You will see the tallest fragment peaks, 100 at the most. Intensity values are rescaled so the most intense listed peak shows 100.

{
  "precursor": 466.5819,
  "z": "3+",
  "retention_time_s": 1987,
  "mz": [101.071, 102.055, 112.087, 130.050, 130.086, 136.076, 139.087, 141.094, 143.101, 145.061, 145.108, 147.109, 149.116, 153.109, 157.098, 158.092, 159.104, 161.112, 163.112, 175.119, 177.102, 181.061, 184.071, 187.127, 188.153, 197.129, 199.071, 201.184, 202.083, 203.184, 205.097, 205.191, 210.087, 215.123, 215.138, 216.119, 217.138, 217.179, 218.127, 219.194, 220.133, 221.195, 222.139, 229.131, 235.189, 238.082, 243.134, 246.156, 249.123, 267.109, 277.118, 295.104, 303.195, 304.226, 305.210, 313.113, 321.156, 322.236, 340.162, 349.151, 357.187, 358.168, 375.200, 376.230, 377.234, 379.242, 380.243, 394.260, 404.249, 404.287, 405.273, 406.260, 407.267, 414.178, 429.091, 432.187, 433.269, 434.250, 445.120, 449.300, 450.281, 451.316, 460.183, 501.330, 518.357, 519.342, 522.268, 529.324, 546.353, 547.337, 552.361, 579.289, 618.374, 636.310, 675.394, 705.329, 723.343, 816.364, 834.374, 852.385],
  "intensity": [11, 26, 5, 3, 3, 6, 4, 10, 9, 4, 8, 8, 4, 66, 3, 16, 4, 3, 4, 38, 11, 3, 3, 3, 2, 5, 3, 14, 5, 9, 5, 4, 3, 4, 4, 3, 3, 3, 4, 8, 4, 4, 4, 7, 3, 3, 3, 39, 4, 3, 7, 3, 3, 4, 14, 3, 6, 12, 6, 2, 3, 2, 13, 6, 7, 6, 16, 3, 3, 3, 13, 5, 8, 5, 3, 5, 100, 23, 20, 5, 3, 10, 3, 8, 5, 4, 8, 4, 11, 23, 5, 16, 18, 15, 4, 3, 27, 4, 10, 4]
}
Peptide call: [iTRAQ8plex]-QLESGGFEAR - 99%
Modifications: an iTRAQ 8-plex tag on the N-terminus; Elemental formula: C53[13C]7H96N17[15N]O20; Theoretical neutral mass: 1396.7253 Da; Protein: Exocyst complex component 8 (Exoc8, O54924); Precursor neutral mass: 1396.724 Da; Order not fixed by the main ion series: none
Fragment annotation: {"101.07": "Imm-Q", "102.06": "Imm-E", "112.09": "Imm-R-NH3", "158.09": "y1-NH3", "175.12": "y1", "184.07": "SGG-H2O internal", "202.08": "SGG internal", "229.13": "y2-NH3", "246.16": "y2", "305.21": "cleaved tag", "349.15": "SGGF internal", "357.19": "y3-H2O", "358.17": "y3-NH3", "375.20": "y3", "405.27": "a1", "433.27": "b1", "518.36": "a2", "522.27": "y4", "529.32": "b2-NH3", "546.35": "b2", "579.29": "y5", "636.31": "y6", "675.39": "b3", "705.33": "y7-H2O", "723.34": "y7", "834.37": "y8-H2O", "852.39": "y8"}

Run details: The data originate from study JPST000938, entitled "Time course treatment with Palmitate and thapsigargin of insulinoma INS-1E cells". Species: Rattus rattus. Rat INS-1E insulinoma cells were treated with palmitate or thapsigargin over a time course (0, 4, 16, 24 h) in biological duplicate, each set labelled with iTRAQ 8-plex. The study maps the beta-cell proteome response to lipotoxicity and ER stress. Proteins were cut into peptides with trypsin. Fragmentation was carried out by HCD, with LTQ Orbitrap Velos as the instrument.